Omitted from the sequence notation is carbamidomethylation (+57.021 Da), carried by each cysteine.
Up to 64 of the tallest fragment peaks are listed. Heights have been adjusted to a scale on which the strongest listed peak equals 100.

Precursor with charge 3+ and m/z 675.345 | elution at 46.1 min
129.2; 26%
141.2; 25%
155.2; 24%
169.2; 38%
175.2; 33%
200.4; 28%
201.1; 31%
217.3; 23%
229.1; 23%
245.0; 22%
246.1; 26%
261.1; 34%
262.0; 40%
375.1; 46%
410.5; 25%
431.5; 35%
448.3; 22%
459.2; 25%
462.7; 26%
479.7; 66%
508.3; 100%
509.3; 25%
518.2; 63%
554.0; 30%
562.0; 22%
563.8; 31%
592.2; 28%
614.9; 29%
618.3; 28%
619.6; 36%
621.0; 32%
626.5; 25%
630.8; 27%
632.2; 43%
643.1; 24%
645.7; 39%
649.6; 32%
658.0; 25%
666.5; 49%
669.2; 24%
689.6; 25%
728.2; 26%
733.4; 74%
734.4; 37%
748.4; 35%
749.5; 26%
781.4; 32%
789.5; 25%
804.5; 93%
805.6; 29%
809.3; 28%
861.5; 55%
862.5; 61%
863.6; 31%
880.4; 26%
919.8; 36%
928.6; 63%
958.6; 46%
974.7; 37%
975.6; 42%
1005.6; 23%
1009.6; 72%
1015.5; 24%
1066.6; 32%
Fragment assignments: 175.2 (y1); 748.4 (y5); 861.5 (y6); 431.5 (y6^2); 958.6 (y7); 1015.5 (y8); 508.3 (y8^2); 928.6 (y15^2); 619.6 (y15^3); 169.2 (b2); 781.4 (b7); 1009.6 (b9); 1066.6 (b10); 141.2 (a2); 880.4 (y14^2 or b8)
Call: APPRPVYVEGPICHFER [0.99]
Mods: only the fixed ones
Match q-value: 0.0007
From protein: Uncharacterized protein (BK022_14285, A0A1S1P697)
Residues: 64-80
Protein's organism: Methylorubrum extorquens
Stretches of unproven order: A1-P2, P3-Y7, V8-E9, C13-E16

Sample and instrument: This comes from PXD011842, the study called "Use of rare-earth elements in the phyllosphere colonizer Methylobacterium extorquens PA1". The sample comes from Methylorubrum extorquens PA1. Conditions of this sample: strain: PA1; material: bacterial cells. For digestion, trypsin was used. Measured on Orbitrap Fusion (HCD). Expect fragment mass errors of up to 0.5 m/z.